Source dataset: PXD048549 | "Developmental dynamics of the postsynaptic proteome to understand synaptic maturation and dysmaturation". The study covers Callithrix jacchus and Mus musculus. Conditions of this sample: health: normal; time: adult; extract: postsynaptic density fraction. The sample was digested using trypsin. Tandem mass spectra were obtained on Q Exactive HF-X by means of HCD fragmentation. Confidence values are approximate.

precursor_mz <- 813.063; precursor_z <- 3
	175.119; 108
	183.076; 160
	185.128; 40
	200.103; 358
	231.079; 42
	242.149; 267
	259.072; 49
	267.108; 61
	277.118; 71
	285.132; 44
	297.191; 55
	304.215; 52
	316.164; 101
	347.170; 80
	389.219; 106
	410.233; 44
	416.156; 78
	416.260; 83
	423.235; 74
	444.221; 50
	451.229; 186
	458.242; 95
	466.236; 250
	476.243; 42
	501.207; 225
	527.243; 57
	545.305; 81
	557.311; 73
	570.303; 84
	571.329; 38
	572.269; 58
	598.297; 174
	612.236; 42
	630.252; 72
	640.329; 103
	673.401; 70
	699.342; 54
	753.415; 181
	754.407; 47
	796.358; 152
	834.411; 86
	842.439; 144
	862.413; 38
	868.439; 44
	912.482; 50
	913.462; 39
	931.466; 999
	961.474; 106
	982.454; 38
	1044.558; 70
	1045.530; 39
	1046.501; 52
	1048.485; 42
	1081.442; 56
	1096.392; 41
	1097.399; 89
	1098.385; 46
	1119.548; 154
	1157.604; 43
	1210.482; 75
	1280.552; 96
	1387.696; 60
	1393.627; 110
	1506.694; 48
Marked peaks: 931.466 [y8] | 200.103 [b2] | 242.149 [int(AGI)] | 466.236 [y8(2+)] | 183.076 [b2-NH3] | 1119.548 [y19(2+)] | 842.439 [y15(2+)] | 1393.627 [b12] | 175.119 [y1] | 640.329 [int(PAKDDL)] | 1280.552 [b11] | 834.411 [y7] | 416.260 [y4] | 545.305 [y5] | 347.170 [b3] | 277.118 [int(FE)] | 673.401 [y6] | 1044.558 [y9] | 1387.696 [y12] | 527.243 [int(PAKDD)] | 297.191 [int(PAK)] | 259.072 [int(PC(cm))] | 1506.694 [b13] | 231.079 [int(PC(cm)-CO)] | 913.462 [y8-H2O]
Ranked matches:
- AQFEYDPAKDDLIPC(cm)KEAGIR	secure
Theoretical neutral mass: 2436.1631 Da | Intensity explained: 55% | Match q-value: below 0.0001 | Neutral mass: 2436.167 Da | Order taken from the database: A1-Q2, E4-D6, P7-K9, A18-I20